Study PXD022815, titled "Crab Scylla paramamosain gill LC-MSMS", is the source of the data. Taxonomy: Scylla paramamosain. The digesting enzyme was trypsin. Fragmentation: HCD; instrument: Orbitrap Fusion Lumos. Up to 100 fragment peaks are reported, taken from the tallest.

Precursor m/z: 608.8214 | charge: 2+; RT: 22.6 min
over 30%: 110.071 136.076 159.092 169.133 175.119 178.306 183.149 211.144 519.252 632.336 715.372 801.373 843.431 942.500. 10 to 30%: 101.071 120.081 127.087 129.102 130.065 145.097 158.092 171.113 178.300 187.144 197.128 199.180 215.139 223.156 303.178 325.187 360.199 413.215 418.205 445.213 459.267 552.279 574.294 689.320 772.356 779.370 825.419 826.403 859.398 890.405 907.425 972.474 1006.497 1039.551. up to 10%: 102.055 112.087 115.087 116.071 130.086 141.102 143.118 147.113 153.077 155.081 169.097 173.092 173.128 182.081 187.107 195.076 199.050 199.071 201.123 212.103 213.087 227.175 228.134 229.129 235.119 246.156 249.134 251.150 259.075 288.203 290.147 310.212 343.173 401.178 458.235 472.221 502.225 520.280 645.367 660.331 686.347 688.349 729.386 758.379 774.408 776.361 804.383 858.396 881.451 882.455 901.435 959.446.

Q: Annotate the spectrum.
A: {"y1": 175.119, "y2": 290.147, "y3": 418.205, "y4": 519.252, "y5": 632.336, "y6": 779.370, "y7": 907.425, "y8": 1006.497, "y9(2+)": 552.279, "b2": 211.144, "b3": 310.212, "y1-17": 158.092, "y3-17": 401.178, "y4-17": 502.225, "y6-64": 715.372, "y7-64": 843.431, "y7-17": 890.405, "y7-18(2+)": 445.213, "y8-64": 942.500, "y9-64": 1039.551, "y9-64(2+)": 520.280, "a2": 183.149, "int PVQ": 325.187, "int PVQM(ox)": 472.221, "immonium Q": 101.071, "immonium R-17": 112.087}

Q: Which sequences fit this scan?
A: LPVQM(ox)LTQDR [0.99]

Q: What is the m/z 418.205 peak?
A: The ion y3 gives the peak at m/z 418.205; it corresponds to the last 3 residues (QDR), charge 1+.

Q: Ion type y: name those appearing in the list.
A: y1, y2, y3, y4, y5, y6, y7, y8 and y9.